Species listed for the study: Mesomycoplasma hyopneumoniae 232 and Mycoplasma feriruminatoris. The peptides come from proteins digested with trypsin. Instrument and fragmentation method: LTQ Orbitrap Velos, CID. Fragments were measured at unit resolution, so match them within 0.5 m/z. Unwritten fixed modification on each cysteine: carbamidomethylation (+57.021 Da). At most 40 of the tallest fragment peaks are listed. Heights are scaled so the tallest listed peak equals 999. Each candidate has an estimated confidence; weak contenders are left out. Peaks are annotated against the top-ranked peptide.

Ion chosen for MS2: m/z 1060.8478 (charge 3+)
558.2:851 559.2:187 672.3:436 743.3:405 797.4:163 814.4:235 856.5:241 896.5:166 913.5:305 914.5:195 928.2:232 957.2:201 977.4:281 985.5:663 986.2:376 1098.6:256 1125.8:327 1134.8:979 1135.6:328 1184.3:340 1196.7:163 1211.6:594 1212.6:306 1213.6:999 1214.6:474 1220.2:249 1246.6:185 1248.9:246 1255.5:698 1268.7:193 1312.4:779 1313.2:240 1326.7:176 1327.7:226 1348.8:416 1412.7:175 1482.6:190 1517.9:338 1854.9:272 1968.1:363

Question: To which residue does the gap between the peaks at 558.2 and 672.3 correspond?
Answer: The interval measures 114.1 and matches asparagine (N), residue mass 114.0.

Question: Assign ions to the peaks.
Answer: 558.2 [y5], 559.2 [y5 13C], 672.3 [y6], 743.3 [y7], 797.4 [b8-NH3], 814.4 [b8], 856.5 [y8], 896.5 [b9-NH3], 913.5 [b9], 914.5 [b9 13C], 928.2 [b19(2+)], 957.2 [y19(2+)], 985.5 [y9], 1098.6 [b11], 1134.8 [y23(2+)], 1184.3 [y24(2+)], 1211.6 [b12], 1212.6 [b12 13C], 1213.6 [y12], 1214.6 [y12 13C], 1246.6 [b26-H2O(2+) or b26-NH3(2+)], 1248.9 [y25(2+)], 1255.5 [b26(2+)], 1268.7 [b13], 1312.4 [b27(2+)], 1326.7 [y13], 1348.8 [y27(2+)], 1482.6 [b30(2+) or y15], 1517.9 [b31(2+)], 1854.9 [b19], 1968.1 [b20]

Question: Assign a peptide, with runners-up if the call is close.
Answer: {"VNATVEAEVGQIGGEEDGVIGNGEIANPENAK": 0.99}

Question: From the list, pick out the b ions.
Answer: b8, b9, b11, b12, b13, b19, b20, b26, b27 and b31.

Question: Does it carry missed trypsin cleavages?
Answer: No site was missed.

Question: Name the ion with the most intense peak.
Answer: m/z 1213.6 represents y12, namely the last 12 residues (GNGEIANPENAK), charge 1+.

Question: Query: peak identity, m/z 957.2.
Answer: The signal at m/z 957.2 corresponds to y19(2+), namely the last 19 residues (GEEDGVIGNGEIANPENAK), charge 2+.